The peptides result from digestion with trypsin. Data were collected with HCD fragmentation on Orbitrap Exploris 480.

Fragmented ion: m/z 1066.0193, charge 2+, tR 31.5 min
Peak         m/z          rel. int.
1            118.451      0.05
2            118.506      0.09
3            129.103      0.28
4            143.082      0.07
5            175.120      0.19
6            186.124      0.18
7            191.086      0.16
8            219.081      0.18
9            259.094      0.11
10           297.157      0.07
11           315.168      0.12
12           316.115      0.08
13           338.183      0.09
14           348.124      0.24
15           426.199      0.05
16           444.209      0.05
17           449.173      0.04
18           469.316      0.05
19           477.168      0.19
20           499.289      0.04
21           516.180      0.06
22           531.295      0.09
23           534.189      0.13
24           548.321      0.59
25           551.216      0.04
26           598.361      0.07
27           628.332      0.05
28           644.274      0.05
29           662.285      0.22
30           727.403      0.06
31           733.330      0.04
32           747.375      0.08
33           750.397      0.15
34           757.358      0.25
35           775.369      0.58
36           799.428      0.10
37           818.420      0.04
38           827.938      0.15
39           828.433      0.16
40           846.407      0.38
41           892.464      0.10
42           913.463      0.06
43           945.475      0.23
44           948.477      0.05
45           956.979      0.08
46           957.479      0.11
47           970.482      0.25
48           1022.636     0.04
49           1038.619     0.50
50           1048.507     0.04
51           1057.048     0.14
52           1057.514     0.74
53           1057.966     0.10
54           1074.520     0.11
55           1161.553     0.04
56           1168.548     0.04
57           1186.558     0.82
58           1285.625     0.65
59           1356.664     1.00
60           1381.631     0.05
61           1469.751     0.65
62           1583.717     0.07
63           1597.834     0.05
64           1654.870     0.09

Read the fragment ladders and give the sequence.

The neutral mass of the precursor (m/z 1066.0193, 2+) is 2130.024 Da.

y series (read from the C-terminus; start 19.018, water plus a proton):
y1 175.120: +156.102 = R
y2 338.183: +163.063 = Y
y4 548.321: +210.138 = a gap that fits L/I + P (order open)
y ion 750.397: +202.076 = a gap that fits A + M, or C + V, or D + S, or T + T (order open)
y ion 913.463: +163.066 = Y
y ion 970.482: +57.019 = G
y ion 1057.514: +87.032 = S
y ion 1186.558: +129.044 = E
y ion 1285.625: +99.067 = V
y ion 1356.664: +71.039 = A
y ion 1469.751: +113.087 = L/I
y ion 1597.834: +128.083 = K
y ion 1654.870: +57.036 = G
From the last y ion up to MH+: 476.16 = a stretch of undetermined residues

For the b series, read from the N-terminus and start from a proton (1.007):
b2 219.081: +218.074 = a gap that fits A + M(+15.99), or M + S (order open)
b3 348.124: +129.043 = E
b4 477.168: +129.044 = E
b5 534.189: +57.021 = G
b6 662.285: +128.096 = K
b7 775.369: +113.084 = L/I
b8 846.407: +71.038 = A
b9 945.475: +99.068 = V
b10 1074.520: +129.045 = E
b11 1161.553: +87.033 = S
b13 1381.631: +220.078 = a gap that fits G + Y (order open)
b ion 1583.717: +202.086 = a gap that fits A + M, or C + V, or T + T (order open)

Combined: [218.074]EEGKLAVESGY[202.086][210.138]YR. These steps give only the mass of each gap. Each L may be isoleucine.

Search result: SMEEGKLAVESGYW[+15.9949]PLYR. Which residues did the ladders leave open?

SM weighs 218.073, for the gap of 218.074.
W[+15.9949] weighs 202.074, for the gap of 202.086.
PL weighs 210.137, for the gap of 210.138.
Total: 2130.009 Da calculated, 2130.024 Da from the precursor.

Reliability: 0.90
Fragment assignments: 175.120 -> y1 | 338.183 -> y2 | 548.321 -> y4 | 750.397 -> y5 | 913.463 -> y6 | 970.482 -> y7 | 1057.514 -> y8 | 1186.558 -> y9 | 1285.625 -> y10 | 1356.664 -> y11 | 1469.751 -> y12 | 1597.834 -> y13 | 799.428 -> y13²⁺ | 1654.870 -> y14 | 827.938 -> y14²⁺ | 892.464 -> y15²⁺ | 956.979 -> y16²⁺ | 219.081 -> b2 | 348.124 -> b3 | 477.168 -> b4 | 534.189 -> b5 | 662.285 -> b6 | 775.369 -> b7 | 846.407 -> b8 | 945.475 -> b9 | 1074.520 -> b10 | 1161.553 -> b11 | 1381.631 -> b13 | 1583.717 -> b14 | 531.295 -> y4-NH3 | 1168.548 -> y9-H2O | 516.180 -> b5-H2O | 644.274 -> b6-H2O | 757.358 -> b7-H2O | 191.086 -> a2 | 449.173 -> a4 | 747.375 -> a7 | 186.124 -> GK internal | 259.094 -> EE internal | 297.157 -> EGK-H2O internal | 315.168 -> EGK internal | 316.115 -> EEG internal | 444.209 -> EEGK internal | 828.433 -> y14²⁺ iso1 | 957.479 -> y16²⁺ iso1